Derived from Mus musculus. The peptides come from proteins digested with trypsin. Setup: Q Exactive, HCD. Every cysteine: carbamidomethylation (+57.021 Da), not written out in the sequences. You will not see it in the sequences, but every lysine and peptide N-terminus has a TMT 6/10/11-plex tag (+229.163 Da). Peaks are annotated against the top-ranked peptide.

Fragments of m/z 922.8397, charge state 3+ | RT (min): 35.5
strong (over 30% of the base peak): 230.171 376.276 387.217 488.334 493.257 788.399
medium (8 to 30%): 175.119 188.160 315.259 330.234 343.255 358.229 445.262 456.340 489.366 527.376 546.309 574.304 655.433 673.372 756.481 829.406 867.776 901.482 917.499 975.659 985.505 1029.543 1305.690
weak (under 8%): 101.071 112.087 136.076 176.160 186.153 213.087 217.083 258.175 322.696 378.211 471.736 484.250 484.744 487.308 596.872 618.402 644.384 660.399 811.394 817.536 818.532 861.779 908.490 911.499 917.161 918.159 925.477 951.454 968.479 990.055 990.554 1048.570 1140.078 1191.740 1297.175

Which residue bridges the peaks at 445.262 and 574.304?
Observed 129.042, residue mass 129.043, matched to glutamate (E).

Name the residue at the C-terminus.
K (lysine).

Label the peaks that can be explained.
376.28 -> y1, 618.40 -> y3, 975.66 -> y4, 488.33 -> y4^2, 1191.74 -> y6, 660.40 -> y7^2, 990.06 -> y13^2, 358.23 -> b1, 445.26 -> b2, 574.30 -> b3, 673.37 -> b4, 788.40 -> b5, 901.48 -> b6, 1029.54 -> b7, 330.23 -> a1, 546.31 -> a3, 917.16 -> prec-NH3^3, 101.07 -> imm. Q, 230.17 -> tag ion, 990.55 -> y13^2 M+1

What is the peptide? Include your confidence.
QSEVDIQTSTEQTDKEIK
Confidence: near certain, 99%

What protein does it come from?
Xin actin-binding repeat-containing protein 2 (Xirp2, Q4U4S6), residues 2475 to 2492.